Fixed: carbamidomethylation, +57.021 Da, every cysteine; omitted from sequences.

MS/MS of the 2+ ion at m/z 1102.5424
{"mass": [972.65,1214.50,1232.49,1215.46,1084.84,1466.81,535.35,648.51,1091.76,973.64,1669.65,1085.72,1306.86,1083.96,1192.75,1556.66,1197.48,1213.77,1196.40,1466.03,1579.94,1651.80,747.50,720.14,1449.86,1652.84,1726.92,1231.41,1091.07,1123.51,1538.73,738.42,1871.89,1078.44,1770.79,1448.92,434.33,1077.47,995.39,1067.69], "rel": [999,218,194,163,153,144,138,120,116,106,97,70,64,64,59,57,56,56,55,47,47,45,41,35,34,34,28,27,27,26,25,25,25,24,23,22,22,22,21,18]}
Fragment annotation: y10 (1091.76), y11 +T (1192.75), y12 +N (1306.86), y13 +C (1466.81), y14 +I (1579.94), y15 +F (1726.92), b6 (738.42), y13-H2O (1448.92), y13-NH3 (1449.86), b8-NH3 (995.39)
ID: SCTEFICNTLPQVITTSAR[+6.0201]
P(correct): 90%
Chemical formula: C86[13C]6H152N26O32S2 | Error: -0.3 ppm | Intensity explained: 16% | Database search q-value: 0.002 | Protein match: Essential for maintenance of the cell wall protein 1 (EMW1, P42842) | Position in protein: 775-793 | Measured neutral mass: 2203.070 Da | Order taken from the database: S1-E4, L10-R19

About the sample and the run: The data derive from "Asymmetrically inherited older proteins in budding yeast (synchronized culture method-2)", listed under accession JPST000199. The sample material stems from Saccharomyces cerevisiae. Sample conditions: run type: fraction series; material: mother cells; time: one synchronized cell cycle from virgin G1 cells; fraction: 10. Proteins were subjected to digestion with trypsin. Recorded on LTQ Orbitrap. Fragment masses are of low resolution, good to about 0.5 m/z.